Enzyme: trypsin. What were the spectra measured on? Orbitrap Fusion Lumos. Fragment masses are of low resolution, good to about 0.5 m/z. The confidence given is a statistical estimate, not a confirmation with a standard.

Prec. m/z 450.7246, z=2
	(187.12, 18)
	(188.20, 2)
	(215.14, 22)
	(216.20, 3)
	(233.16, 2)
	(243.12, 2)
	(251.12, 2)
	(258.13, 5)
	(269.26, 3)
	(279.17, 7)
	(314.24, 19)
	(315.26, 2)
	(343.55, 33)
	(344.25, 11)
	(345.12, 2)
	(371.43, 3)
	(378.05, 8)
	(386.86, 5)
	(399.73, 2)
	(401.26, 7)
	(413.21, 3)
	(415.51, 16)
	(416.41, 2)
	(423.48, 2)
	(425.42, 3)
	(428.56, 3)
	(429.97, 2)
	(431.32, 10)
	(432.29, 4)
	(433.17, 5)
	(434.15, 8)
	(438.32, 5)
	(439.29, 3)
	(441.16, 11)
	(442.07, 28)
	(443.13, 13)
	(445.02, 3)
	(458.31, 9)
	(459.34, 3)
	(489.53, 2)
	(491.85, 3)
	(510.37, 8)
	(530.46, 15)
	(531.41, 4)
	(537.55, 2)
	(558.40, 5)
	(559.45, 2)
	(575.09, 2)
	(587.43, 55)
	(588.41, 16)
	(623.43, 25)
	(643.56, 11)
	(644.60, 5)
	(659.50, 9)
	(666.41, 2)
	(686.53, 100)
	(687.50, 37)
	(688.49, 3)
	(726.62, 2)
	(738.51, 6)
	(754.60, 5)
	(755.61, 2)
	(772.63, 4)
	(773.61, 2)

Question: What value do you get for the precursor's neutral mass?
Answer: With 1.00728 as the proton mass, (m/z − 1.00728) × 2 = 899.435 Da.

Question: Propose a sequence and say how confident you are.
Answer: DVVEDPAR
How sure: firm
Close rivals: none found

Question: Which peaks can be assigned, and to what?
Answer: y4 458.31, y5 587.43, y6 686.53, b2 215.14, b3 314.24, b5 558.40, b4-H2O 425.42, a2 187.12, y3 or y6^2 343.55, precursor-H2O^2 442.07, y4 13C 459.34, b5 13C 559.45, y5 13C 588.41, y6 13C 687.50

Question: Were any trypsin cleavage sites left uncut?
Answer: It has none.

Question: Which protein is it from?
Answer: dihydrolipoyllysine-residue succinyltransferase (SELMODRAFT_163943, D8QQW2), residues 350 to 357; it is shared, with other genes numbering 1.

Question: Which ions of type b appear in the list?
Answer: b2, b3 and b5.